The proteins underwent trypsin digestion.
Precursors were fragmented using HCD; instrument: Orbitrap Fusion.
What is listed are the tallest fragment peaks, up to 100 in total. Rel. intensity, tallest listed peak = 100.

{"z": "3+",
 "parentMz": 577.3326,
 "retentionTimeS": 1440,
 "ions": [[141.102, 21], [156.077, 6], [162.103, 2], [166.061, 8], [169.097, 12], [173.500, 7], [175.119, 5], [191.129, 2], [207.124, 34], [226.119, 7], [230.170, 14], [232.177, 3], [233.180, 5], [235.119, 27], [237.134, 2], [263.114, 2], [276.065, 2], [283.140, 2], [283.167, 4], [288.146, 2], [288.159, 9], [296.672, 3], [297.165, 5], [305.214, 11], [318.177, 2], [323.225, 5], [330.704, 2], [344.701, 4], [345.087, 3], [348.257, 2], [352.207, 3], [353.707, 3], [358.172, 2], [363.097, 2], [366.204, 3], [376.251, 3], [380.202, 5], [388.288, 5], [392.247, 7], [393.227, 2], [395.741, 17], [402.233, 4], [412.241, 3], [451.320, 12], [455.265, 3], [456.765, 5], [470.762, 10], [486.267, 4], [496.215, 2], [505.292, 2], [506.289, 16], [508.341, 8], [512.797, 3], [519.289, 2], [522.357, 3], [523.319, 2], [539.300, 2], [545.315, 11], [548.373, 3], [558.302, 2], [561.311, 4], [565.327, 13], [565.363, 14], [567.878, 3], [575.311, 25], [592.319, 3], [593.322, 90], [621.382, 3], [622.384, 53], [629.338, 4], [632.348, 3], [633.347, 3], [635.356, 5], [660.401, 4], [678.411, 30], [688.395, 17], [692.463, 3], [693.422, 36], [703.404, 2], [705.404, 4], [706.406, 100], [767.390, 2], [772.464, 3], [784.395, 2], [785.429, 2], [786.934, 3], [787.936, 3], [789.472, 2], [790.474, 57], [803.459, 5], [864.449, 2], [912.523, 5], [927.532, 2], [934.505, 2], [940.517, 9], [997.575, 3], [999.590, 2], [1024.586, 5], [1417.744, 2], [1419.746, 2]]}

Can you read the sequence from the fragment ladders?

Given a precursor m/z of 577.3326 and a charge of 3+, the neutral mass equals 1728.976 Da.

y ladder as read from the C-terminus, with water plus a proton (19.018) as the base:
y1 451.320: +432.302 = K(+304.21)
y2 508.341: +57.021 = G
y3 565.363: +57.022 = G
y4 622.384: +57.021 = G
y5 693.422: +71.038 = A
y6 790.474: +97.052 = P
y7 927.532: +137.058 = H
y8 1024.586: +97.054 = P
MH+ minus the last y ion: 705.40 = a gap of unknown composition

b ladder, starting at 1.007 for a proton, read from the N-terminus:
b1 392.247: +391.240 = S with the terminal +304.21
b2 506.289: +114.042 = N
b3 593.322: +87.033 = S
b4 706.406: +113.084 = L/I
b5 803.459: +97.053 = P
b6 940.517: +137.058 = H

The peptide that matches is (+304.21)-SNSLPHPAGGGK(+304.21), with a calculated mass of 1728.977 Da. The steps do not tell L from I, so the letters chosen there are not shown by the ladders.

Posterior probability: 99%
Assigned peaks: int(PA-CO) (141.102), int(PA) (169.097), int(PH-CO) (207.124), int(PAG) (226.119), int(PH) (235.119), int(PAGG) (283.140), intact tag (305.214), b1 (392.247), y6²⁺ (395.741), y1 (451.320), b6²⁺ (470.762), b2 (506.289), y2 (508.341), y8²⁺ (512.797), b7²⁺ (519.289), a3 (565.327), y3 (565.363), b3-H2O (575.311), b3 (593.322), y4 (622.384), a4 (678.411), b4-H2O (688.395), y5 (693.422), b4 (706.406), y6 (790.474), b5 (803.459), a6 (912.523), y7 (927.532), b6 (940.517), y8 (1024.586)